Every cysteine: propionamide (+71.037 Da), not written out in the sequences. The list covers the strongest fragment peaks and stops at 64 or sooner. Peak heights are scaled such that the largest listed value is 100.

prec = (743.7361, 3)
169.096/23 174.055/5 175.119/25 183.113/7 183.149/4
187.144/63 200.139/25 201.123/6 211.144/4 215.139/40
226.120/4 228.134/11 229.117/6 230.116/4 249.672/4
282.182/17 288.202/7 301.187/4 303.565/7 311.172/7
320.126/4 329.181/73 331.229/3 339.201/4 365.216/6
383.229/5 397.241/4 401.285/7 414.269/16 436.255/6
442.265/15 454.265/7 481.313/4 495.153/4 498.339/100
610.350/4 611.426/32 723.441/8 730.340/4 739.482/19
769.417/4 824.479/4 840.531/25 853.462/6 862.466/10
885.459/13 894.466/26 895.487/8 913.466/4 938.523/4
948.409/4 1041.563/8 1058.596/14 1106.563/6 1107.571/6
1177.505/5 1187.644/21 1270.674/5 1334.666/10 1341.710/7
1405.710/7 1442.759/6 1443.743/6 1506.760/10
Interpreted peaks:
mz,ion
169.096,internal PA
175.119,y1
183.149,internal IP-CO
187.144,a2
200.139,internal LN-CO
211.144,internal IP
215.139,b2
228.134,internal LN
249.672,y4 2+
282.182,internal IPA
288.202,y2
301.187,a3
311.172,b3-H2O
320.126,internal W[Dioxidation]T
329.181,b3
339.201,internal QLP
383.229,internal PALT
401.285,y3
414.269,a4
442.265,b4
454.265,internal PALTA
481.313,y4-NH3
495.153,internal M[Oxidation]EW[Dioxidation]
498.339,y4
610.350,b6
611.426,y5
723.441,b7
739.482,y6
824.479,b8
840.531,y7
862.466,y15-CH4SO 2+
885.459,y15-H2O 2+
894.466,y15 2+
1041.563,y8-NH3
1058.596,y8
1187.644,y9
1270.674,y10-CH4SO
1334.666,y10
1341.710,y11-CH4SO
1405.710,y11
1442.759,y12-CH4SO
1506.760,y12
Interpretation: TLNIPALTAM[Oxidation]EW[Dioxidation]TQLPLLR - fairly confident
Modified residues: oxidation on M10 and dioxidation on W12
Elemental formula: C100H165N25O30S
Calculated mass: 2228.1875 Da
Error: -0.5 ppm
Explained intensity: 86%
Bond coverage: 16 of 18
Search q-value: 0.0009
Protein match: SCARB2 protein (SCARB2, A6QQP4)
Residues the ladder does not order: T1-L2, P5-A6

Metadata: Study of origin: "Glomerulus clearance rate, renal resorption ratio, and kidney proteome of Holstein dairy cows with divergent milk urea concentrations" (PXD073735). The biological source of the sample is Bos taurus. Conditions of this sample: strain: German Holstein; material: kidney cortex and medulla; medium: total mixed ration, 15% crude protein. Enzyme used for proteolysis: trypsin. Mass spectrometer: Q Exactive HF.